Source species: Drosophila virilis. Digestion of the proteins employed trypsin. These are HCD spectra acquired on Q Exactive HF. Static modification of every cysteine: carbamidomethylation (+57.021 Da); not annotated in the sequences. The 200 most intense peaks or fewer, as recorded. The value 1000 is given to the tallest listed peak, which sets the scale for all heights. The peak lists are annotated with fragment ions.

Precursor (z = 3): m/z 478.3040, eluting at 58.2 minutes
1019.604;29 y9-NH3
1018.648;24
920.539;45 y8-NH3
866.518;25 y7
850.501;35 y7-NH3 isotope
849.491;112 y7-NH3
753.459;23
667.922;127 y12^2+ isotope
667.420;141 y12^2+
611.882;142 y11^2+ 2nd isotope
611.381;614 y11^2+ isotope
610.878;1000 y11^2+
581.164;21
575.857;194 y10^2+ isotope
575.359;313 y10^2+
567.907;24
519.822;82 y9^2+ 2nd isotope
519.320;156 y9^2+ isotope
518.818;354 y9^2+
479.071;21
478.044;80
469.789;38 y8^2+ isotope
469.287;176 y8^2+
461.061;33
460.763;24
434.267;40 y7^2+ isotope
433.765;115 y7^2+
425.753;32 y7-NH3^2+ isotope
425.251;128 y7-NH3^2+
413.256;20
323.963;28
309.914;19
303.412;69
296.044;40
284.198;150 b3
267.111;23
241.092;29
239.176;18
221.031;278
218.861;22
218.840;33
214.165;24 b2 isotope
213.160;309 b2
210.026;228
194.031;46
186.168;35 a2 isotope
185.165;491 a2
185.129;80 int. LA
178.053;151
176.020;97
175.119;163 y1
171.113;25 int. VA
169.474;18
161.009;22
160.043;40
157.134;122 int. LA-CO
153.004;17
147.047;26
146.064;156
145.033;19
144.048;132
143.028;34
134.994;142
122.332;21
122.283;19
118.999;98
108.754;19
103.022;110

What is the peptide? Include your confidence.
VLAIVAPPRELVR [firm]